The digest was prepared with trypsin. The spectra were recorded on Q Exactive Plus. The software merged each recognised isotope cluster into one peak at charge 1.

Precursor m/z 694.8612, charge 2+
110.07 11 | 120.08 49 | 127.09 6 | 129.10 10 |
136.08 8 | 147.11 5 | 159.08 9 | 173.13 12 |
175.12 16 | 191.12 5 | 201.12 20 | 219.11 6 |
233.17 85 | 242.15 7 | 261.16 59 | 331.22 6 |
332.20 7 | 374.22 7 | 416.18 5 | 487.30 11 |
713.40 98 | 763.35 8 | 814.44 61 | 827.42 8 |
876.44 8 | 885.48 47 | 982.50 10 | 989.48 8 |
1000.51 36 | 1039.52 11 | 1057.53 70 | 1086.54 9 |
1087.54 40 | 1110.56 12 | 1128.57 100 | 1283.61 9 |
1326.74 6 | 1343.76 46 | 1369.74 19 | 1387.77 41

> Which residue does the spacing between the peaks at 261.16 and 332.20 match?
The interval measures 71.04 and matches alanine (A), residue mass 71.04.

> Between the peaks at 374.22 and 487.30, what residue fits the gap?
gap=113.08; residue=leucine or isoleucine (L/I); residue mass=113.08

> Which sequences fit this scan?
LFAGN(deam)ATPELAQR - high, 99%

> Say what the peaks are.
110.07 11 none | 120.08 49 imm F | 127.09 6 none | 129.10 10 none |
136.08 8 none | 147.11 5 none | 159.08 9 none | 173.13 12 none |
175.12 16 y1 | 191.12 5 int. FA-CO | 201.12 20 none | 219.11 6 int. FA |
233.17 85 a2 | 242.15 7 none | 261.16 59 b2 | 331.22 6 none |
332.20 7 b3 | 374.22 7 y3 | 416.18 5 none | 487.30 11 y4 |
713.40 98 y6 | 763.35 8 none | 814.44 61 y7 | 827.42 8 none |
876.44 8 none | 885.48 47 y8 | 982.50 10 y9-H2O | 989.48 8 none |
1000.51 36 y9 | 1039.52 11 y10-H2O | 1057.53 70 y10 | 1086.54 9 none |
1087.54 40 none | 1110.56 12 y11-H2O | 1128.57 100 y11 | 1283.61 9 none |
1326.74 6 none | 1343.76 46 none | 1369.74 19 none | 1387.77 41 none

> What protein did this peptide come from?
Ribose-phosphate pyrophosphokinase (prs, A0A0P8J226), residues 6 to 18.

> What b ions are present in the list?
b2 and b3.